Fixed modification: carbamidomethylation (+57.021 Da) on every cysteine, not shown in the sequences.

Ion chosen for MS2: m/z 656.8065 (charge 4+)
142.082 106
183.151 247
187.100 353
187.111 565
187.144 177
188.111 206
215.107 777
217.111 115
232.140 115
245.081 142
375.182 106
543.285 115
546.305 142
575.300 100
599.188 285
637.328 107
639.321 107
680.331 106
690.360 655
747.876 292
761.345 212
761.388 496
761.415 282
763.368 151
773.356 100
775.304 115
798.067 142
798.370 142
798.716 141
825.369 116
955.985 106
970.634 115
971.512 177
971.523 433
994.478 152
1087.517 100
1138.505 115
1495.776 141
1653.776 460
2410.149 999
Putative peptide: DVEDEQDWIHEKEPIAGSTNVGR
Assignment confidence: 0.90
Also possible: none
Modified residues: none
Formula: C111H170N32O42
Precursor mass error: -6.9 ppm
Share of listed intensity explained: 53%
Bond coverage: 7 of 22
Protein: Uncharacterized protein (T265_13055, A0A075AI56)
Neutral mass: 2623.197 Da
Residues whose order the peaks leave open: D1-V2, E3-I9, H10-E13, P14-I15, G17-S18, T19-V21, G22-R23
Ions assigned:
  187.111 a(2)
  215.107 b(2)
  232.140 y(2)
  245.081 internal-ED
  546.305 y(5)
  690.360 y(7)
  747.876 y(14)++
  761.388 y(8)
  798.370 b(21)+++
  798.716 b(21)+++ M+1
  971.523 y(10)
  1138.505 b(20)-H2O++
  2410.149 y(21)

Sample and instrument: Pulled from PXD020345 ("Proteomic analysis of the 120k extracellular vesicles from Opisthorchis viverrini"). The sample analysed here came from Opisthorchis viverrini. The study characterises the proteome of purified 120k extracellular vesicles secreted by adult Opisthorchis viverrini liver flukes. The vesicles were split by sequential extraction into surface peptides released by trypsin shaving, intravesicular cargo proteins and membrane proteins. Cargo and membrane proteins were each run on a gel and cut into five slices. Vesicles from adult fluke culture medium purified by ultracentrifugation and an iodixanol gradient; trypsin shaving, sonication cargo release, Triton/SDS membrane solubilisation; in-gel digestion (5 slices); Eksigent nanoLC C18, TripleTOF 6600, positive mode, information-dependent acquisition. The sample: material: 120k extracellular vesicles from adult worm excretory/secretory products; medium: RPMI 1640 with 1% glucose; extract: intravesicular cargo proteins (sonication release); fraction: gel slice 1. Protease used: trypsin. MS instrument: TripleTOF 6600.